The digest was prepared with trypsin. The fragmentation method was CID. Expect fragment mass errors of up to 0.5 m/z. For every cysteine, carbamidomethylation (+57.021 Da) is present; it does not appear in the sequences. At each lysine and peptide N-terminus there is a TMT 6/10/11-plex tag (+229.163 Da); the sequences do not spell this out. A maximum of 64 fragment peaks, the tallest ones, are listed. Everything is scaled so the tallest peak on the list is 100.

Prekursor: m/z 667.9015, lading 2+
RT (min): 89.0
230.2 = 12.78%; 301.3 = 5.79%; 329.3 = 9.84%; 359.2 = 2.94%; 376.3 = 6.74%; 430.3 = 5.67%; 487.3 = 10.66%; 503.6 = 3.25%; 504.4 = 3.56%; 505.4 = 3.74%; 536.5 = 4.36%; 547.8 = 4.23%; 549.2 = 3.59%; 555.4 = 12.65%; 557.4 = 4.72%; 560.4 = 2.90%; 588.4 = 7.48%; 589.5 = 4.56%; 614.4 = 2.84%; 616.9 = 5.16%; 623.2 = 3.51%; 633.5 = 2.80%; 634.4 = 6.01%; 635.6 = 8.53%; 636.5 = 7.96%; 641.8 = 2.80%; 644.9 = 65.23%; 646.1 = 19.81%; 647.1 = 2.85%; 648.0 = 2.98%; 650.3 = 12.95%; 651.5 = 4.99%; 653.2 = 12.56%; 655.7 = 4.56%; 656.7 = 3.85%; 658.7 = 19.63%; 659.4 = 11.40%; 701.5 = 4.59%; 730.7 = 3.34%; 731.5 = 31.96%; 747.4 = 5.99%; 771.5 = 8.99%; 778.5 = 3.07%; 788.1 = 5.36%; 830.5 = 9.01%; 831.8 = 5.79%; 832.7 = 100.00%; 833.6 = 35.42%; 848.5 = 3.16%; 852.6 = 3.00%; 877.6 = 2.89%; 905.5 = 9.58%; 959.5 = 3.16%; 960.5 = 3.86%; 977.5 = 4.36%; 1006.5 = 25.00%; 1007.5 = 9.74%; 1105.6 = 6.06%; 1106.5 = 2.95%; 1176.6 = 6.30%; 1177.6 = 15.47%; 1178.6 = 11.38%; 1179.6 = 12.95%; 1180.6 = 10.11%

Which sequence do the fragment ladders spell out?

The precursor ion (m/z 667.9015, charge 2+) has a neutral mass of 1333.788 Da.

The y ladder begins at 19.018 (water plus a proton) and is read from the C-terminus:
y1 376.3: +357.3 = K(+229.16)
y2 505.4: +129.1 = a mass that would fit E
y3 634.4: +129.0 = E
y4 747.4: +113.0 = L/I
y5 848.5: +101.1 = T
y6 905.5: +57.0 = G
y7 1006.5: +101.0 = T
Whole peptide (MH+) minus the last y ion: 328.3 = V with the terminal +229.16

The b ladder begins at 1.007 (a proton) and is read from the N-terminus:
b1 329.3: +328.3 = V with the terminal +229.16
b2 430.3: +101.0 = T
b3 487.3: +57.0 = G
b4 588.4: +101.1 = T
b5 701.5: +113.1 = L/I
b6 830.5: +129.0 = E
b7 959.5: +129.0 = a mass that would fit E
From the final b ion to the whole peptide (MH+ minus water): 357.3 = K(+229.16)

Combined: VTGTLE[129.0]K. These steps give only the mass of each gap. Leu and Ile weigh the same, so both are written L.

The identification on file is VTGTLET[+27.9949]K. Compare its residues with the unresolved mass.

Gap 129.0 -> T[+27.9949] (129.043)
The peptide's calculated mass is 1333.786 Da.

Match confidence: probable
Fragment matches: 376.3 y1; 505.4 y2; 634.4 y3; 747.4 y4; 848.5 y5; 905.5 y6; 1006.5 y7; 329.3 b1; 430.3 b2; 487.3 b3; 588.4 b4; 701.5 b5; 830.5 b6; 959.5 b7; 359.2 y1-NH3; 301.3 a1; 560.4 a4; 658.7 prec-H2O 2+; 1007.5 y7 13C